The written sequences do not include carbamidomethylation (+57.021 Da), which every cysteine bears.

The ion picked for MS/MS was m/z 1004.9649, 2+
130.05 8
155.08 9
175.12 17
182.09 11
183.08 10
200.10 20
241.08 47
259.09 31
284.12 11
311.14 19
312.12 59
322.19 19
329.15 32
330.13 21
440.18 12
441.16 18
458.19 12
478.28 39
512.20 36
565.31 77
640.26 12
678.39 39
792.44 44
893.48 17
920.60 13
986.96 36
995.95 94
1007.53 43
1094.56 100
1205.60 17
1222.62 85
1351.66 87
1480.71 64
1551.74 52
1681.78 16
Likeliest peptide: QAEEAEEQSNTNLSK[Formyl]FR (90%)
Modified residues: formylation on K15
Molecular formula: C82H129N25O34
Theoretical neutral mass: 2007.9134 Da
Bond coverage: 15 of 16
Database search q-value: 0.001
Protein: Myosin-2 (Myh2, G3UW82)
Observed mass: 2007.915 Da
Assignments: 1094.56 (y9+); 995.95 (prec-H2O++); 1351.66 (y11+); 1222.62 (y10+); 565.31 (y4+); 1480.71 (y12+); 312.12 (b3-NH3+); 1551.74 (y13+); 241.08 (int EE-H2O); 792.44 (y6+); 1007.53 (y8+); 678.39 (y5+); 478.28 (y3+); 512.20 (b5-NH3+); 329.15 (b3+); 259.09 (int EE); 330.13 (int AEE); 200.10 (b2+); 311.14 (b3-H2O+); 322.19 (y2+); 441.16 (b4-NH3+); 175.12 (y1+); 893.48 (y7+); 1205.60 (y10-NH3+); 458.19 (b4+); 640.26 (b6-H2O+); 440.18 (b4-H2O+); 182.09 (b2-H2O+); 183.08 (b2-NH3+)

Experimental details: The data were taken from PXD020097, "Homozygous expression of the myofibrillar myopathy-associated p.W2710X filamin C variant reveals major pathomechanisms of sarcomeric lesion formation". Taxon: Mus musculus. The sample: material: soleus muscle fiber sarcoplasm, laser-microdissected; extract: tryptic digest. For digestion, trypsin was used. Spectra from Q Exactive.